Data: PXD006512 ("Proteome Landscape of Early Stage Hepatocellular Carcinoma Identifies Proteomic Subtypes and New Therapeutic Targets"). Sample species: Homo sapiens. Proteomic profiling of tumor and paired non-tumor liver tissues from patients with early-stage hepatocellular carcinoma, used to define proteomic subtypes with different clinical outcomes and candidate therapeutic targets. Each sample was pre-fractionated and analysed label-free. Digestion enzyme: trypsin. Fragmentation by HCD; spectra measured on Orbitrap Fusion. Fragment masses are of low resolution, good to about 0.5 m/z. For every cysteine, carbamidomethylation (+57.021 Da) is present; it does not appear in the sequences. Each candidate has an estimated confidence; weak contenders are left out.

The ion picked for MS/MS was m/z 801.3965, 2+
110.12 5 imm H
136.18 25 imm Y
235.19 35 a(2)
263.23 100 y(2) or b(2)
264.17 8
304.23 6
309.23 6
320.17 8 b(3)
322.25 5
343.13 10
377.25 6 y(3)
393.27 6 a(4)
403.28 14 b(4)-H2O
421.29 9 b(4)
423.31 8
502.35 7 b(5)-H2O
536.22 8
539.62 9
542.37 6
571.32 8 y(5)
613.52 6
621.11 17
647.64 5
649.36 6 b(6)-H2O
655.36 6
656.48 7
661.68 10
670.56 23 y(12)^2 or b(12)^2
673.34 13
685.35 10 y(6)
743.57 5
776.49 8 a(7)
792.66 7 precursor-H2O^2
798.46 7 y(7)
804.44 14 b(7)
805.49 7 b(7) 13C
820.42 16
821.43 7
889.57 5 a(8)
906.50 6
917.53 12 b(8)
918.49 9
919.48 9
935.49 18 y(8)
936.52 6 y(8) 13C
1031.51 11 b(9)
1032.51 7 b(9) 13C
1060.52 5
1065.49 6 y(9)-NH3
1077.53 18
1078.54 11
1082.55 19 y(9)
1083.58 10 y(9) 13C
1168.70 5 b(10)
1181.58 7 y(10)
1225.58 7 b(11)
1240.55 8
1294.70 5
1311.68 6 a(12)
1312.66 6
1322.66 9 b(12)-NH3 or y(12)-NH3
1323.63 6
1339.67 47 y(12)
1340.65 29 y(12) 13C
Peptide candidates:
* VYGTVFHINHGNPF (0.99)
Formula: C76H104N20O19; Monoisotopic mass: 1600.7787 Da; Precursor error: -0.1 ppm; Explained intensity: 68%; Source protein: Glycine N-acyltransferase (GLYAT, Q6IB77); Protein positions: 28-41; Species: Homo sapiens; Observed mass: 1600.778 Da; Specificity: one end was not made by the enzyme; Order not shown by the fragments: V1-Y2, N12-F14